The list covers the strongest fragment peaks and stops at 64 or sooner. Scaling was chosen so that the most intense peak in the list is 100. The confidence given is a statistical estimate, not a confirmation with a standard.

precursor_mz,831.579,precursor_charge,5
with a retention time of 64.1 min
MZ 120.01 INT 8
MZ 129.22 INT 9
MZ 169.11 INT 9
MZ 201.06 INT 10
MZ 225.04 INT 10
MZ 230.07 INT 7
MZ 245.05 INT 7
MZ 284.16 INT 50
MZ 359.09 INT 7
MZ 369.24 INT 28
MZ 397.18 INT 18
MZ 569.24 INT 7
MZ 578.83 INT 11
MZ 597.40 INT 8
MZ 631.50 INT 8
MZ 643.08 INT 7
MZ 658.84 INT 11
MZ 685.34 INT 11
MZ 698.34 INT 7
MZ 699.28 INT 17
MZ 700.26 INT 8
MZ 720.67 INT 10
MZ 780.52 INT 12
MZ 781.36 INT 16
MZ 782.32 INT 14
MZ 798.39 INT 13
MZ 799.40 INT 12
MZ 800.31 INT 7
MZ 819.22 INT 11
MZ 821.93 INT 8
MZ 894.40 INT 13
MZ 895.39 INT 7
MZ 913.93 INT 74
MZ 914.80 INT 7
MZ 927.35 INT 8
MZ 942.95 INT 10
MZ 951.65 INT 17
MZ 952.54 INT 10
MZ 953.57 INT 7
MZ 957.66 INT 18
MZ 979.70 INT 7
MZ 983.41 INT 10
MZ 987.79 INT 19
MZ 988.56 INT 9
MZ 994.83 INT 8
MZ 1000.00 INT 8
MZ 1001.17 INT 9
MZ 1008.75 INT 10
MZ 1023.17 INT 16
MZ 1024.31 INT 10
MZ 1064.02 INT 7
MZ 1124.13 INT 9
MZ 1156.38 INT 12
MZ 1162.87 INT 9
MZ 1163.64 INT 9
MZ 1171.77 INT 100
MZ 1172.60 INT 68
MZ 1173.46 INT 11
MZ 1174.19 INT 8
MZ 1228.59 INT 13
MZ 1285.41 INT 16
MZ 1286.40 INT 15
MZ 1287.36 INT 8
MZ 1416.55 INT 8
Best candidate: no peptide assigned
Precursor neutral mass: 4152.859 Da

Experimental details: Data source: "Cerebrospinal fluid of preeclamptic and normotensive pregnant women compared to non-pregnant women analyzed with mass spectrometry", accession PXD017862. organism=Homo sapiens. Recorded for this sample: material: cerebrospinal fluid. Peptides were produced with trypsin as the protease. Measured on Orbitrap Fusion Lumos (HCD). Fragment masses are of low resolution, good to about 0.5 m/z.